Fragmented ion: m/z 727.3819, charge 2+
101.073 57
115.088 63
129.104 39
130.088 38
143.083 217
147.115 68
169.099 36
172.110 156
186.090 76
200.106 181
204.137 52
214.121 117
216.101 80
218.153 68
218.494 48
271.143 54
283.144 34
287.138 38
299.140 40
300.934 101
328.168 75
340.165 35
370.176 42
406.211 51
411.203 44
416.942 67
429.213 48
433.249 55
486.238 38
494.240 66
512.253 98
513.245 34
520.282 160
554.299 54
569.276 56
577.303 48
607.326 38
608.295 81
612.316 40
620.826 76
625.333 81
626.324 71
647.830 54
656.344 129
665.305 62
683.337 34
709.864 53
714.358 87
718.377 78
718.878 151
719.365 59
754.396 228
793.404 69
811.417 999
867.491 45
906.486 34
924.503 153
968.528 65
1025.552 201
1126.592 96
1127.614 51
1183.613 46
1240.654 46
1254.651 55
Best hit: no peptide assigned

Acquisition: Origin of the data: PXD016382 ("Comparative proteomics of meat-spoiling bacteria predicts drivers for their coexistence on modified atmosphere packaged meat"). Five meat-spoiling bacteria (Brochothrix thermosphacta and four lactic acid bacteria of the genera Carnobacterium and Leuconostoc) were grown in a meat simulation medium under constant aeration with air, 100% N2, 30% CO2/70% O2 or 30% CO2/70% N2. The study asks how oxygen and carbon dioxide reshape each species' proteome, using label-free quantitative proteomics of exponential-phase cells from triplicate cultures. Recorded for this sample: material: bacterial cells; medium: meat simulation medium; time: exponential growth phase. Protease: trypsin. Fragmentation: HCD; instrument: Q Exactive HF-X.